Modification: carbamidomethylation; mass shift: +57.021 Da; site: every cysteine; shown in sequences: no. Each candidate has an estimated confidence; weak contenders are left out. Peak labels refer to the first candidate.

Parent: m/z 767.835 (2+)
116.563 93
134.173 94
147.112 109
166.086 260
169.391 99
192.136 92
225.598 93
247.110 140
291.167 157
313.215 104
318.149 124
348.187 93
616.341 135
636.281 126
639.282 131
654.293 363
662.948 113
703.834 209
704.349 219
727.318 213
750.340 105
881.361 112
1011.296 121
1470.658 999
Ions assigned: 147.112 y1, 247.110 b2, 291.167 y3, 318.149 b3, 348.187 y4, 636.281 b6-H2O, 654.293 b6, 881.361 y9
Proposed sequence: VM(+15.99)AAQHGM(+15.99)VDDGSGK (confidence 0.90)
Modified residues: oxidation on M2 and oxidation on M8
Theoretical neutral mass: 1533.6552 Da
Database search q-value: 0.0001
Protein match: Macrophage-capping protein (scinla, A0JMJ1)
Neutral mass: 1533.655 Da
Residues the ladder does not order: V1-M2, A4-H6, G7-D11, S13-G14

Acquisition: Source species: Danio rerio. The study tests how loss of Opa1, the gene behind autosomal optic atrophy, affects mitochondrial proteins in vivo, using zebrafish opa1 crispant larvae. Heads of opa1 crispant and buffer-injected control larvae at about 123 hours post fertilisation were compared by label-free proteomics. Recorded for this sample: material: larval heads. Cleaved with trypsin. The data come from Q Exactive. Where isotope peaks gave a fragment's charge, it was converted to its singly charged m/z.